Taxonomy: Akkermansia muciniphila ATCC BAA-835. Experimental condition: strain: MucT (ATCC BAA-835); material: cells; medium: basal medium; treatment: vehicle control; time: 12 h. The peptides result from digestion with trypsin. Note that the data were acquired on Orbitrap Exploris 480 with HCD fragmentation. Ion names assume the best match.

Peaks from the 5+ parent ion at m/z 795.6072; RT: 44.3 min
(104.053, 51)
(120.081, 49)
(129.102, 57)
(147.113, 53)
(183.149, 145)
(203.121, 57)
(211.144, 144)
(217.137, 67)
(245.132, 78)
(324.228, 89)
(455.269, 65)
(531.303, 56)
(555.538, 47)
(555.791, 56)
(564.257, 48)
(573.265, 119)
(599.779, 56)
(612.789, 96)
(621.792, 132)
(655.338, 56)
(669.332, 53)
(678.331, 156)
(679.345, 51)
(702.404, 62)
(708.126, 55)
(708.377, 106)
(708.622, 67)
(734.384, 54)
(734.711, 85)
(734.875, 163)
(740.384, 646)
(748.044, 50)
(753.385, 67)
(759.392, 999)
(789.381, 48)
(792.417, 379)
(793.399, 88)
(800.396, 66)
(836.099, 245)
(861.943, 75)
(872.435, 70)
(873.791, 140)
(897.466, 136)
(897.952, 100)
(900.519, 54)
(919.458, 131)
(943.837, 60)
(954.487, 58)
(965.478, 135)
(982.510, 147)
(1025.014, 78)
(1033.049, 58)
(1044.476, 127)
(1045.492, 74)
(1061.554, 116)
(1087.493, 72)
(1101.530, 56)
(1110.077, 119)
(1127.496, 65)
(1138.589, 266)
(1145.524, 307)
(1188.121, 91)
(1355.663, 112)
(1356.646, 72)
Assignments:
M immonium: 104.053
F immonium: 120.081
y(1)-H2O: 129.102
y(1): 147.113
internal LP-CO: 183.149
internal LP: 211.144
internal IM-CO: 217.137
internal IM: 245.132
internal PII: 324.228
internal PIIM: 455.269
b(4): 531.303
b(10)-H2O 2+: 564.257
b(10) 2+: 573.265
b(11)-H2O 2+: 612.789
b(11) 2+: 621.792
y(18) 3+: 655.338
b(12)-H2O 2+: 669.332
b(12) 2+: 678.331
b(13) 2+: 734.875
y(21) 3+: 740.384
y(22) 3+: 759.392
y(23) 3+: 792.417
b(14) 2+: 800.396
y(24) 3+: 836.099
y(15) 2+: 861.943
b(7): 872.435
y(25) 3+: 873.791
y(16) 2+: 897.466
y(27) 3+: 943.837
y(18) 2+: 982.510
y(19) 2+: 1033.049
b(9): 1044.476
y(20) 2+: 1061.554
y(21) 2+: 1110.077
b(10)-H2O: 1127.496
y(22) 2+: 1138.589
b(10): 1145.524
y(23) 2+: 1188.121
b(12): 1355.663
Interpretation: NFRLPEDGDTPIIMVGPGTGIAPFRAFWEERAASGAK, probability 90%
Mods: none
Elemental formula: C179H273N49O52S
Error: +1.3 ppm
Cleavages seen: 16 of 36
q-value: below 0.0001
Protein: assimilatory sulfite reductase (NADPH) (Amuc_0631, B2UPJ1)
Residues: 222-258
Organism: Akkermansia muciniphila
Measured neutral mass: 3973.000 Da
Stretches of unproven order: N1-L4, P5-D7, G8-D9, G20-I21, P23-A36